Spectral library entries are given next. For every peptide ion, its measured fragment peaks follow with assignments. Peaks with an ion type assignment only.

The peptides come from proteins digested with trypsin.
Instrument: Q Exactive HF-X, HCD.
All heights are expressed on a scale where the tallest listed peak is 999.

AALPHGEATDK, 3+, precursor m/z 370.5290
110.073	191	imm. H
115.088	539	a2
129.104	338	y1-H2O
130.088	251	y1-NH3
143.084	300	b2
147.115	408	y1
262.144	90	y2
379.181	999	y7²⁺
418.704	274	y8-H2O²⁺
427.709	930	y8²⁺
434.229	66	y4
484.252	85	y9²⁺
519.771	93	y10²⁺
620.295	451	y6
757.358	213	y7
854.409	176	y8
Confidence in the match: confident